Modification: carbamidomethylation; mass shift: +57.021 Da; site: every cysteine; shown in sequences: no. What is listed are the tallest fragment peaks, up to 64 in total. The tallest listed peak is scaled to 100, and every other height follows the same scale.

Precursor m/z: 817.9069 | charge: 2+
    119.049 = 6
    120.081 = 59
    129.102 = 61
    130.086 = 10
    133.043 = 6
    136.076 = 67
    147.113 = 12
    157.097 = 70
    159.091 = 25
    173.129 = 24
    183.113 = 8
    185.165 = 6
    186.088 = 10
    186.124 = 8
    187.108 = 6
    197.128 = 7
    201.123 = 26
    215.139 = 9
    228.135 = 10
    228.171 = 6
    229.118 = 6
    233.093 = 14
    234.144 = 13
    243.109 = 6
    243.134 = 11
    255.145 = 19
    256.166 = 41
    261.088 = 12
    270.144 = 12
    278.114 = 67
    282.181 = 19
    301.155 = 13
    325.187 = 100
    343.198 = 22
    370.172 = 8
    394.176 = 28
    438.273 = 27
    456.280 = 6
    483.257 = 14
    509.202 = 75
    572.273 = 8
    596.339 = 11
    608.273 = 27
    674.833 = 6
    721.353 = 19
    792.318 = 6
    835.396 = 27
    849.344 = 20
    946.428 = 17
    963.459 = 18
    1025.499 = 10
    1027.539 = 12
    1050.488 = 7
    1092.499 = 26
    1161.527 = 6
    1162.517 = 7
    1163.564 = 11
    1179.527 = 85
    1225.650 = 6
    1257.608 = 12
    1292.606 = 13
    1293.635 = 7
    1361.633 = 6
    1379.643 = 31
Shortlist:
  (+43.01)-LVSLSEQNLVDCSK [very likely]
Modifications: carbamylation on the N-terminus; Precursor error: +0.7 ppm; Backbone bonds with an ion: 13 of 13; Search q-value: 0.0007; Source protein: Cathepsin L (NEMVEDRAFT_v1g180651, A7RPY5); Protein positions: 153-166; Species: Nematostella vectensis; Measured neutral mass: 1633.799 Da; Residues the ladder does not order: none
Matched peaks: a1 at 129.102, y1-NH3 at 130.086, immonium C(cam) at 133.043, y1 at 147.113, b1 at 157.097, SL-CO internal at 173.129, SL-H2O internal at 183.113, VS internal at 187.108, SL internal at 201.123, NL internal at 228.135, a2 at 228.171, y2 at 234.144, QN internal at 243.109, b2 at 256.166, b3-H2O at 325.187, b3 at 343.198, y3 at 394.176, b4-H2O at 438.273, b4 at 456.280, y4 at 509.202, y5 at 608.273, y6 at 721.353, y7 at 835.396, y8-NH3 at 946.428, y8 at 963.459, b9 at 1027.539, y9 at 1092.499, y10-H2O at 1161.527, y10-NH3 at 1162.517, y10 at 1179.527, y11 at 1292.606, y12-H2O at 1361.633, y12 at 1379.643

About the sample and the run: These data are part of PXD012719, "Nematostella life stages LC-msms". Origin (species): Nematostella vectensis. The digesting enzyme was trypsin. The instrument in this experiment was Q Exactive. Multiply charged fragments may be listed at their singly charged m/z, since the data were charge-deconvoluted.